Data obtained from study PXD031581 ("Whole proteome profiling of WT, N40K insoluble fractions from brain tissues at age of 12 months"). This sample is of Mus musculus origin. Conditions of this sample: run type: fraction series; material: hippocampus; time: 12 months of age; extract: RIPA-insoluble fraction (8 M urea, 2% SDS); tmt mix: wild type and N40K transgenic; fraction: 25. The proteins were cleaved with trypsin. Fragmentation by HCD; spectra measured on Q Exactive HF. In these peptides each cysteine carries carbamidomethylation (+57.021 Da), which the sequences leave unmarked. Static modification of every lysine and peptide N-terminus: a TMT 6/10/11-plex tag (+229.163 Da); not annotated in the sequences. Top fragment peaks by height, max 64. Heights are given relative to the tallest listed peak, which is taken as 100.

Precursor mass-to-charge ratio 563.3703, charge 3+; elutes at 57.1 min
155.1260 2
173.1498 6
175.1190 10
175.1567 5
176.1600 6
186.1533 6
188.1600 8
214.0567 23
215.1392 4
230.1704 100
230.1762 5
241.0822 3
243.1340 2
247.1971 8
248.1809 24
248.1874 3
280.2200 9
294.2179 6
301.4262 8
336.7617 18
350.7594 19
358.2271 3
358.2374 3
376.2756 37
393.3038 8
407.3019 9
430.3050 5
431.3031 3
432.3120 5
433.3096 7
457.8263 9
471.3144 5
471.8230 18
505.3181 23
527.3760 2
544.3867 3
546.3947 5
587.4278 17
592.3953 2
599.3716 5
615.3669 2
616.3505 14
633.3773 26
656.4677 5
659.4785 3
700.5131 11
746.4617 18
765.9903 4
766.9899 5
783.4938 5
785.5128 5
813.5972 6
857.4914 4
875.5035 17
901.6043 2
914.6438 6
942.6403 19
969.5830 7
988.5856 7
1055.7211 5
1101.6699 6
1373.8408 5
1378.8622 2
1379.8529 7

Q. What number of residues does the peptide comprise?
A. Residue count: 8.

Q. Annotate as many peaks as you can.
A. 376.2756 [y1], 505.3181 [y2], 633.3773 [y3], 746.4617 [y4], 875.5035 [y5], 988.5856 [y6], 1101.6699 [y7], 587.4278 [b1], 294.2179 [b1 2+], 700.5131 [b2], 350.7594 [b2 2+], 813.5972 [b3], 407.3019 [b3 2+], 942.6403 [b4], 471.8230 [b4 2+], 1055.7211 [b5], 592.3953 [b6 2+], 615.3669 [y3-H2O], 616.3505 [y3-NH3], 857.4914 [y5-H2O], 914.6438 [a4], 215.1392 [internal-IE-CO], 243.1340 [internal-IE], 230.1704 [whole tag]

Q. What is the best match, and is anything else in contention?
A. KLIEIQEK - high, 99%

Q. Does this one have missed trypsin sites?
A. The chain stayed uncut after K1, which makes 1.

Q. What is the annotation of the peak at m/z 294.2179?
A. Peak at m/z 294.2179, assigned b1 2+: the first residue (K), charge 2+.